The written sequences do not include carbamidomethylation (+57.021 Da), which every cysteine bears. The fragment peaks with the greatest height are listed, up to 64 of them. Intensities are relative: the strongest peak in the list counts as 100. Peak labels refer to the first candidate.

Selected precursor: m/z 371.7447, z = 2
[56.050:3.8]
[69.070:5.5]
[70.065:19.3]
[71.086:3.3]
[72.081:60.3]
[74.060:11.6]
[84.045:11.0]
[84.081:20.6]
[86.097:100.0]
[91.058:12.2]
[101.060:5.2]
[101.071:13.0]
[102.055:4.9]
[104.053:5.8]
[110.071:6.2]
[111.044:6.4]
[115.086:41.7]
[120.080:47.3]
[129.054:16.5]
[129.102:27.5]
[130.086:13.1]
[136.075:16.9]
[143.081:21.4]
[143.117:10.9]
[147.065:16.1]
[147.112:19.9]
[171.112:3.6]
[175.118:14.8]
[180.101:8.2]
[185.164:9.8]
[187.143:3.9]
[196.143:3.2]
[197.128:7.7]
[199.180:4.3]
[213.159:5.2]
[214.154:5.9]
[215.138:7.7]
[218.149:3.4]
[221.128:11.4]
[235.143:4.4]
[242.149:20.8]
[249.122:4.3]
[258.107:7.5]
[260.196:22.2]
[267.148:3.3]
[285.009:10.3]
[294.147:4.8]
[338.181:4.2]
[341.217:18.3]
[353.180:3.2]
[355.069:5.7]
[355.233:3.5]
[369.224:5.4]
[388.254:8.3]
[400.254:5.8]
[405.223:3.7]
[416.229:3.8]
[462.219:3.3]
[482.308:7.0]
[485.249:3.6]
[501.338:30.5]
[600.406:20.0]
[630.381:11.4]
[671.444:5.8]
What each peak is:
72.081 → imm. V
84.045 → imm. Q-NH3
84.081 → imm. K-NH3
86.097 → imm. L/I
101.071 → imm. Q
115.086 → a2
129.102 → y1-H2O
130.086 → y1-NH3
143.081 → b2
143.117 → AV-CO internal
147.112 → y1
171.112 → AV internal
185.164 → VI-CO internal
213.159 → VI internal
214.154 → a3
242.149 → b3
260.196 → y2
341.217 → VIQ internal
355.233 → b4
388.254 → y3
501.338 → y4
600.406 → y5
671.444 → y6
Best hit: AAVIQIK (prob. 99%)
Modifications: none
Molecular formula: C34H63N9O9
Calculated mass: 741.4749 Da
Share of listed intensity explained: 59%

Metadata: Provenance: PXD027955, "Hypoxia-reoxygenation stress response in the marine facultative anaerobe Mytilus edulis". The sample comes from Mytilus edulis. Sample details: material: digestive gland mitochondria; extract: phosphoprotein enrichment; treatment: hypoxia-reoxygenation (10 min anoxia, 15 min reoxygenation). Digestion protease: trypsin. The spectra were recorded on Q Exactive.